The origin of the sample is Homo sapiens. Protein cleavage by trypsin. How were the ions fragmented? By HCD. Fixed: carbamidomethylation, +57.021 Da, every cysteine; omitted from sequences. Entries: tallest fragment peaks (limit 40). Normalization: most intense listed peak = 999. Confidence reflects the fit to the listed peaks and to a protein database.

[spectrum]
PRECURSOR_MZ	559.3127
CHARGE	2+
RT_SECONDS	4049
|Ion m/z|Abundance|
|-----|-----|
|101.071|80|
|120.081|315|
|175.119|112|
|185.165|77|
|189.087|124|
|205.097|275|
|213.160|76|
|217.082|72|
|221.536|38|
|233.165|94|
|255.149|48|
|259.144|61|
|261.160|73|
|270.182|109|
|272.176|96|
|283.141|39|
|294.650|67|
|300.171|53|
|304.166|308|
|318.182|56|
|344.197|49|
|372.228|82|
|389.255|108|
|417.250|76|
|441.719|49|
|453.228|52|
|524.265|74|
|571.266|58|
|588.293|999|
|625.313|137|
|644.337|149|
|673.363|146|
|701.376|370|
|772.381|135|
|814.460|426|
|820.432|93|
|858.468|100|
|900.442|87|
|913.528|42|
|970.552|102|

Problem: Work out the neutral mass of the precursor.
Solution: That works out to 1116.611 Da: (m/z − 1.00728) × 2.

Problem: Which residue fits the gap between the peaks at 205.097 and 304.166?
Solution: The residue mass of valine (V) is 99.068, which matches the gap of 99.069.

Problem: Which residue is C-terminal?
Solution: R, that is, arginine.

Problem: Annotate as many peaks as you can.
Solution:
- 120.081: imm(F)
- 175.119: y1
- 185.165: internal VL-CO
- 205.097: b2
- 213.160: internal VL
- 270.182: internal GVL
- 283.141: internal PNA
- 294.650: y5²⁺
- 304.166: b3
- 389.255: a4
- 417.250: b4
- 571.266: y5-NH3
- 588.293: y5
- 701.376: y6
- 814.460: y7
- 913.528: y8
- 970.552: y9

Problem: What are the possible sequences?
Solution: FGVLLPNAMR
Reliability: 0.99
Competing matches: -